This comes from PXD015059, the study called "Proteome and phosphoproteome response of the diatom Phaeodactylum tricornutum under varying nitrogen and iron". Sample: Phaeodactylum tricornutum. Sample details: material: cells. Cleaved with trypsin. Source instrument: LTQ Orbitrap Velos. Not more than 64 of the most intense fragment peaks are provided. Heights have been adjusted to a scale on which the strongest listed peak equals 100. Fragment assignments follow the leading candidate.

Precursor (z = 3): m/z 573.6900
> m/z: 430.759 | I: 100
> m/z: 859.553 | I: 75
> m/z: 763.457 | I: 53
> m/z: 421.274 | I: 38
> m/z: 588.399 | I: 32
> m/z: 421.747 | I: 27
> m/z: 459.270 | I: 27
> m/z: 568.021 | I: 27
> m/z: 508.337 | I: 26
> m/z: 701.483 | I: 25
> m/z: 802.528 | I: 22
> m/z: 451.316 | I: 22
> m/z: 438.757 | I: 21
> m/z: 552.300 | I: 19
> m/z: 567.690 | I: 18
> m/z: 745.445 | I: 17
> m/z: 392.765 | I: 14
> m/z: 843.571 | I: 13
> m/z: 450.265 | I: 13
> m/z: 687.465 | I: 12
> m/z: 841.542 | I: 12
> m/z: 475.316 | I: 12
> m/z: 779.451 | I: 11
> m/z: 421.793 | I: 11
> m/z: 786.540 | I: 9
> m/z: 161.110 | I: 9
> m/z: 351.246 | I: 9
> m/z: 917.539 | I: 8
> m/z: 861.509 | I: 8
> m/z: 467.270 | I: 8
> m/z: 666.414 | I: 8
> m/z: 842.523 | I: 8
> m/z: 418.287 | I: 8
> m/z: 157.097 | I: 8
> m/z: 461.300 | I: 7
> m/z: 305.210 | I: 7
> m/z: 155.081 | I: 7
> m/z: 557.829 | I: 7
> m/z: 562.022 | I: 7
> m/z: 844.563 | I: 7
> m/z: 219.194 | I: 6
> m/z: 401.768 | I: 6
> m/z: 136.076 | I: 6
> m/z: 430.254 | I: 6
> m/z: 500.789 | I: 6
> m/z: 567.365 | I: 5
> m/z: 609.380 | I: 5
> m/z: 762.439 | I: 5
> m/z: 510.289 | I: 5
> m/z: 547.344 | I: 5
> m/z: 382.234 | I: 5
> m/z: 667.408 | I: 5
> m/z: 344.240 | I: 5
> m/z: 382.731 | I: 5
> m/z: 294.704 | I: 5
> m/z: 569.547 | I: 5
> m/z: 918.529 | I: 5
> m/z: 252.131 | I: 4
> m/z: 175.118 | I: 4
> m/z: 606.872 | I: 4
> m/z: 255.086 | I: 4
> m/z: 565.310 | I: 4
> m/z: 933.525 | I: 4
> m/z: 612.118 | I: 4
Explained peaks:
451.32  y1+
508.34  y2+
609.38  y3+
763.46  y5+
382.23  y5++
430.76  y6++
917.54  y7+
459.27  y7++
475.32  b2+
588.40  b3+
701.48  b4+
802.53  b5+
859.55  b6+
745.45  y5-H2O+
450.27  y7-H2O++
500.79  y8-H2O++
841.54  b6-H2O+
567.69  precursor-H2O+++
155.08  internal-GP
252.13  internal-GPP
305.21  cleaved tag
568.02  precursor-H2O+++ isotope
Plausible peptides:
- (+304.21)-GLLLTGPPGTGK(+304.21) [0.99]
Molecular formula: C64[13C]14H135N19[15N]2O21
Theoretical neutral mass: 1718.0552 Da
Error: -4.1 ppm
Source protein: AAA+ ATPase domain-containing protein (PTTT1_LOCUS16708, A0A8J9X1F7)
Location: 115-126
Protein's organism: Phaeodactylum tricornutum
Measured neutral mass: 1718.048 Da
Residues the ladder does not order: G1-L2, P8-G9